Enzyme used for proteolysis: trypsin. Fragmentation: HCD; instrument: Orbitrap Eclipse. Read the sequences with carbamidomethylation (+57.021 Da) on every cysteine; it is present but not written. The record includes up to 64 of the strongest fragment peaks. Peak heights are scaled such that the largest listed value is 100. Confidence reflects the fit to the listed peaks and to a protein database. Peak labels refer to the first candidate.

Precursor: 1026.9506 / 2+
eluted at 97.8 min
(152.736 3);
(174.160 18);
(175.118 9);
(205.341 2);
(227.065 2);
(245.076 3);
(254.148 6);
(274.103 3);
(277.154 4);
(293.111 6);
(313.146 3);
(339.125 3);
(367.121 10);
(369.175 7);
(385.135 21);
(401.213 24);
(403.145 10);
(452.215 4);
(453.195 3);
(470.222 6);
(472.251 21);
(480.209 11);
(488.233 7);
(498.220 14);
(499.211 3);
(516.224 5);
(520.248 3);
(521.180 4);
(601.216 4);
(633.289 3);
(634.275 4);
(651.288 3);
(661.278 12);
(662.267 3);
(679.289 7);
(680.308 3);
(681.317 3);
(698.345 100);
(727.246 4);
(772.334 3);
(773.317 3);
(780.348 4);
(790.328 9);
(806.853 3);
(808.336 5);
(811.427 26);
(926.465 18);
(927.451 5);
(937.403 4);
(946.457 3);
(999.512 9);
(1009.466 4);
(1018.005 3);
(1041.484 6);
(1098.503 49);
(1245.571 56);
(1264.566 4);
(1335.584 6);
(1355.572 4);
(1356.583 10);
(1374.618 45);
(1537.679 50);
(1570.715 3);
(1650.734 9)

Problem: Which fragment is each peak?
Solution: y1 (175.12), y3 (401.21), y4 (472.25), y6 (698.35), y7 (811.43), y8 (926.47), y9 (1041.48), y10 (1098.50), y11 (1245.57), y12 (1374.62), y13 (1537.68), b2 (245.08), b4 (403.15), b5 (516.22), b6 (679.29), b7 (808.34), b12 (1355.57), y6-NH3 (681.32), b2-H2O (227.07), b4-H2O (385.14), b5-H2O (498.22), b6-H2O (661.28), b7-H2O (790.33), b8-H2O (937.40), a3 (274.10), a5 (488.23), int(LY) (277.15), int(YE) (293.11)

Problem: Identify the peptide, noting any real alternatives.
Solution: EDGTLYEFGDDIPEAPER [high, 99%]

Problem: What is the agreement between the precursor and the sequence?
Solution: The theoretical value, m/z 1026.9553, yields a relative error of -4.6 ppm.